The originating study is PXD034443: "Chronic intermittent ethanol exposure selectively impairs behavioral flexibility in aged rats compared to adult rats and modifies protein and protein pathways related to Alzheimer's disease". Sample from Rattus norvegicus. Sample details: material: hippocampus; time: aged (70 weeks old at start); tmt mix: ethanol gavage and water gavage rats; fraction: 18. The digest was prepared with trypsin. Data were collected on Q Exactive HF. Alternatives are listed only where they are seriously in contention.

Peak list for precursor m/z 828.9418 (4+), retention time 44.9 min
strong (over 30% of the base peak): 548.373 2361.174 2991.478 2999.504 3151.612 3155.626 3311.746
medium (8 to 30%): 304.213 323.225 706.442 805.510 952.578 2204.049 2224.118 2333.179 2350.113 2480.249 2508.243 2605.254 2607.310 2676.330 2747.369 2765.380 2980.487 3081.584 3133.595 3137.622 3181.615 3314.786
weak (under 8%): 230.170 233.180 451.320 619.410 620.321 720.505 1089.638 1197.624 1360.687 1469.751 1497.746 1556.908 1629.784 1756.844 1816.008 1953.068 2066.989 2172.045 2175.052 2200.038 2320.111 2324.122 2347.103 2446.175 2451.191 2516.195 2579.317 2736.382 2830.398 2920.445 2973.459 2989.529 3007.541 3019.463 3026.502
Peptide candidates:
* INK(tmtpro)PRAEDSGEYHC(cam)VYHFVSAPK(tmtpro) | probable, 90%
Elemental formula: C136[13C]14H228N36[15N]4O42S | Precursor error: +11.3 ppm | Source protein: Neuroplastin (Nptn, P97546) | Organism: Rattus norvegicus | Measured neutral mass: 3311.738 Da
Marked peaks: 451.320: y1; 548.373: y2; 619.410: y3; 706.442: y4; 805.510: y5; 952.578: y6; 1089.638: y7; 2200.038: y16; 3181.615: y22-H2O